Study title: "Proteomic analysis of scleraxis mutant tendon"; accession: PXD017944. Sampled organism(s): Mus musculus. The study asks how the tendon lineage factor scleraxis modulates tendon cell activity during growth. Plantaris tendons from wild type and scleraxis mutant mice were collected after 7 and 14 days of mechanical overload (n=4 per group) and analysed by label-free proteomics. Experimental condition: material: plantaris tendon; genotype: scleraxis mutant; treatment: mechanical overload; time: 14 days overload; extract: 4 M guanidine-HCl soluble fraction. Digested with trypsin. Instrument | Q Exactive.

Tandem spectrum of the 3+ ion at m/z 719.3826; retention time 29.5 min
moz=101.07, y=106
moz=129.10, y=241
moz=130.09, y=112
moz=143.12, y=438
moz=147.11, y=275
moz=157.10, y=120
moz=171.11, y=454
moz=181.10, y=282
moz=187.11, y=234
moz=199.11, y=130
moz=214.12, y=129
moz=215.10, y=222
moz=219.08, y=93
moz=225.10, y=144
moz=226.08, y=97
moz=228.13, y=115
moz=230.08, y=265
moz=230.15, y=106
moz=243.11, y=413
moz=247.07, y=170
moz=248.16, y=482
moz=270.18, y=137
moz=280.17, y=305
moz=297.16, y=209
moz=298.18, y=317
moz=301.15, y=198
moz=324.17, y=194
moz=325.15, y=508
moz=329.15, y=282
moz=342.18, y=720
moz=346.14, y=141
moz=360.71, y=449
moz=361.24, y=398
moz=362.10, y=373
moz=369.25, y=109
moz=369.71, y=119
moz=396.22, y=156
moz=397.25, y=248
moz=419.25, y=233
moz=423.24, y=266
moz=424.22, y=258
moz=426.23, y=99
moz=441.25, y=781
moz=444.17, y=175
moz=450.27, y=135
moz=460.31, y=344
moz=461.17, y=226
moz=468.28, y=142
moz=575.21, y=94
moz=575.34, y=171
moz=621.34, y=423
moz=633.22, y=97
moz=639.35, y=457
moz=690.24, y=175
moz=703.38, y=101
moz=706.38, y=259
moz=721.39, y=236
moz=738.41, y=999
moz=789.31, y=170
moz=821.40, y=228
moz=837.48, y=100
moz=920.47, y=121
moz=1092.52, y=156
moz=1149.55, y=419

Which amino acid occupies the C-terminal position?
Lysine, i.e. K.

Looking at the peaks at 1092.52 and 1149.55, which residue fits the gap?
The step is 57.03; glycine (G) has residue mass 57.02 and matches it.

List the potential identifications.
QNVVPTVVAVGGDVDMDVLTK - secure

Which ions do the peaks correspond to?
101.07 (a1) | 129.10 (y1-18) | 130.09 (y1-17) | 143.12 (int. VA-28) | 147.11 (y1) | 157.10 (int. VG) | 171.11 (int. VA) | 181.10 (int. PT-18) | 187.11 (int. DV-28) | 199.11 (int. PT) | 214.12 (int. NV) | 215.10 (int. DV) | 219.08 (int. DM-28) | 225.10 (b2-18) | 226.08 (b2-17) | 228.13 (int. AVG) | 230.08 (int. GGD) | 230.15 (y2-18) | 243.11 (b2) | 247.07 (int. DM) | 248.16 (y2) | 270.18 (int. VVA) | 280.17 (int. VPT-18) | 298.18 (int. VPT) | 324.17 (b3-18) | 325.15 (b3-17) | 329.15 (int. VGGD) | 342.18 (b3) | 346.14 (int. VDM) | 361.24 (y3) | 362.10 (int. DMD) | 369.25 (int. VVAV) | 397.25 (int. VVPT) | 423.24 (b4-18) | 424.22 (b4-17) | 441.25 (b4) | 460.31 (y4) | 461.17 (int. DVDM) | 468.28 (int. PTVVA) | 575.34 (y5) | 621.34 (b6-18) | 639.35 (b6) | 706.38 (y6) | 721.39 (b7-17) | 738.41 (b7) | 821.40 (y7) | 837.48 (b8) | 920.47 (y8) | 1092.52 (y10) | 1149.55 (y11)

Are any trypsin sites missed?
Zero missed sites.